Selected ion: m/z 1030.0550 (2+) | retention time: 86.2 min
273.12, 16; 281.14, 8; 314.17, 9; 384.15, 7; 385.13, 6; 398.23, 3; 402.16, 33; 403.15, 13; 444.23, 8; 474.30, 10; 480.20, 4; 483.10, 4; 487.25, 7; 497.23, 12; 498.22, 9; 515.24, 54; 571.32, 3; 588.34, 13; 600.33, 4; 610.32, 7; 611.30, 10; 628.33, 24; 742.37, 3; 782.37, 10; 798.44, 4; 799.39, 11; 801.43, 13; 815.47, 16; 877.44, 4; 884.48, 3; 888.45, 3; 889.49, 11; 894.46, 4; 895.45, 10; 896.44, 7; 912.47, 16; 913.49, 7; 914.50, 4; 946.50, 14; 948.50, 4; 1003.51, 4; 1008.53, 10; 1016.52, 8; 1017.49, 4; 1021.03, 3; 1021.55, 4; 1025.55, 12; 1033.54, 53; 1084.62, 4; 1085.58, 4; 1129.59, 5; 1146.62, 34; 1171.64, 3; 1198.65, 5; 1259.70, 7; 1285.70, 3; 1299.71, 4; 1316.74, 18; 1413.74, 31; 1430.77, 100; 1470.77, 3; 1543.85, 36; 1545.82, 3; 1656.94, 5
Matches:
1. SNAELINGLLSMNLNKLSGA	0.90
PTMs: none
Chemical formula: C87H151N25O30S
Monoisotopic mass: 2058.0779 Da
Error: +8.5 ppm
Share of listed intensity explained: 46%
Cleavages seen: 10 of 19
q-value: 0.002
From protein: Pigment dispersing factor homolog pdf-1 (pdf-1, G8JYC6)
Location: 66-85
Neutral mass: 2058.095 Da
Ions assigned: b3 at 273.12, b4 at 402.16, b5 at 515.24, b6 at 628.33, b7 at 742.37, b8 at 799.39, b9 at 912.47, b10 at 1025.55, b14 at 1470.77, b17^2 at 913.49, y6-H2O at 571.32, y8-H2O at 798.44, y10-H2O at 1016.52, y10-NH3 at 1017.49, y11-H2O at 1129.59, y13-H2O at 1299.71, y14-H2O at 1413.74, b4-H2O at 384.15, b4-NH3 at 385.13, b5-H2O at 497.23, b5-NH3 at 498.22, b6-H2O at 610.32, b6-NH3 at 611.30, b8-NH3 at 782.37, b9-H2O at 894.46, b9-NH3 at 895.45, b10-NH3 at 1008.53, b18-NH3^2 at 948.50, a5 at 487.25, a6 at 600.33, a9 at 884.48, precursor-H2O^2 at 1021.03, int AEL at 314.17, int LING at 398.23

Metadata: The sample under study is from Caenorhabditis elegans. A protease was not used on the sample before the peptides were measured. Acquired on Q Exactive.